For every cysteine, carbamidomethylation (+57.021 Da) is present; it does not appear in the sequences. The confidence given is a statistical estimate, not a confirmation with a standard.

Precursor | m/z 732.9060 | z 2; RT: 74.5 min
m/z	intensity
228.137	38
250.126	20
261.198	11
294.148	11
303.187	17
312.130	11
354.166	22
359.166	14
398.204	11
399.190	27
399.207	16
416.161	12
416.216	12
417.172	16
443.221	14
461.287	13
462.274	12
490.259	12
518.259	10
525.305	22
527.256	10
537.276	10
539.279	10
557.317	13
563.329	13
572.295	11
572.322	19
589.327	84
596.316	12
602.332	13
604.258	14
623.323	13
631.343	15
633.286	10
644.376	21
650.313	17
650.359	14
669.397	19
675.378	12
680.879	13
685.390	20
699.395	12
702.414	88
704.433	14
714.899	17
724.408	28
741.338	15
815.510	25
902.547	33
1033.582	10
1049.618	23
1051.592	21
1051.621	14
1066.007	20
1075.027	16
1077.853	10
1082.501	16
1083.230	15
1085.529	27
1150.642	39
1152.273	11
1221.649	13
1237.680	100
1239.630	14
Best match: NISTFSLLQNSLK, near certain
Calculated monoisotopic mass: 1463.7984 Da; Backbone bonds with an ion: 7 of 12; From protein: Glutamine--tRNA ligase (SAMN05444388_101932, A0A1M5HN36); Measured neutral mass: 1463.797 Da; Order not fixed by the main ion series: N1-I2, Q9-K13
Identified fragments:
- 1237.680: y(11)+
- 702.414: y(6)+
- 589.327: y(5)+
- 1150.642: y(10)+
- 228.137: b(2)+
- 902.547: y(8)+
- 399.190: b(4)-NH3+
- 815.510: y(7)+
- 1049.618: y(9)+
- 525.305: y(9)++
- 685.390: y(6)-NH3+
- 650.313: b(6)+
- 416.216: b(4)+
- 572.295: y(5)-NH3+
- 398.204: b(4)-H2O+
- 633.286: b(6)-NH3+

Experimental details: Species sampled: Flavobacterium johnsoniae. Sample details: medium: CYE medium. Peptides were produced with trypsin as the protease. MS/MS acquired on timsTOF Pro.